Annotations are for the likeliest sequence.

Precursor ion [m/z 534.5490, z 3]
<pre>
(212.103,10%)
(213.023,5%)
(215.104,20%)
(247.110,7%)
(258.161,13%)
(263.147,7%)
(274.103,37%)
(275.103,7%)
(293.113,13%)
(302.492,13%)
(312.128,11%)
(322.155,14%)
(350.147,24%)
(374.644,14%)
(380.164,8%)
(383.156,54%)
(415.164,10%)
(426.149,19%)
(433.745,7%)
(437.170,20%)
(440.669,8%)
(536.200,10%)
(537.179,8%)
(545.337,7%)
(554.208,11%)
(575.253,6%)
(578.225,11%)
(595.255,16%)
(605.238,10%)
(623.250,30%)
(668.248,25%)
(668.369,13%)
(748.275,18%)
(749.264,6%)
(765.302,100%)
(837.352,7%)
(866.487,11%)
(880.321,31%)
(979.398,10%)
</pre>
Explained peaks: 426.15 y_3+ +GC[Cysteinyl]K, 554.21 y_4+ +Q, 668.25 y_5+ +N, 765.30 y_6+ +P, 383.16 y_6++, 880.32 y_7+ +D, 440.67 y_7++, 979.40 y_8+ +V, 274.10 b_3+ +SGE, 437.17 b_4+ +Y, 623.25 b_5+ +W, 837.35 b_7+ +VD, 536.20 y_4-H2O+, 537.18 y_4-NH3+, 748.28 y_6-NH3+, 374.64 y_6-NH3++, 605.24 b_5-H2O+, 595.26 a_5+, 212.10 internal PN, 215.10 internal VD, 275.10 internal EY-H2O, 293.11 internal EY
Sequences that fit:
  SGEYWVDPNQGC[Cysteinyl]K - 0.90
Modified residues: cysteinylation on C12
From protein: Collagen alpha-1(III) chain (COL3A1, P02461)
Location: 1274-1286
Taxon: Homo sapiens
Order not shown by the fragments: S1-E3, G11-K13

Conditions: Source species: Homo sapiens. Conditions of this sample: method: label-free LC-MS/MS, Q Exactive HF-X. Protease for the digest: trypsin. The peptide ions were fragmented by HCD.